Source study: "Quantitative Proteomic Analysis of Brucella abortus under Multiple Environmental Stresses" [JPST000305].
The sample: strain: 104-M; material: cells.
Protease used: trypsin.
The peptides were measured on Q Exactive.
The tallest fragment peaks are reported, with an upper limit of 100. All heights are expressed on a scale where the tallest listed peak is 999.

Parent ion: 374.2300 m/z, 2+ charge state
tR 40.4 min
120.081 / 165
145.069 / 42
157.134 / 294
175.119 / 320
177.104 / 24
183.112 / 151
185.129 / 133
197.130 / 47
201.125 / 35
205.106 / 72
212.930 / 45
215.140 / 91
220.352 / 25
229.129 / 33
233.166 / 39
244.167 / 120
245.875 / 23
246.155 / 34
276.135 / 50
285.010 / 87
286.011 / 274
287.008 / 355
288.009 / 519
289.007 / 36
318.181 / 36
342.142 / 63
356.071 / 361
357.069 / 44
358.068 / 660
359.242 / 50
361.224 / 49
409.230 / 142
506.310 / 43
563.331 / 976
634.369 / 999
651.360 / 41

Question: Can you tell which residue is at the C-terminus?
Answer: The residue is arginine (R).

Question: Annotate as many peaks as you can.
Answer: 175.119 is y1+; 246.155 is y2+; 359.242 is y3+; 506.310 is y4+; 563.331 is y5+; 634.369 is y6+; 185.129 is b2+; 229.129 is y2-NH3+; 157.134 is a2+; 276.135 is internal-AGF; 318.181 is internal-GFL; 120.081 is F immonium

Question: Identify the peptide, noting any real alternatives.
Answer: IAGFLAR - 0.90

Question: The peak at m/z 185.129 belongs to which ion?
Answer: The annotation at m/z 185.129 is b2+, which stands for the first 2 residues (IA), charge 1+.

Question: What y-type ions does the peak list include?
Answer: y1, y2, y3, y4, y5 and y6.

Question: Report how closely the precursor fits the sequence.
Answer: Theoretical m/z 374.2292; mass error +2.1 ppm.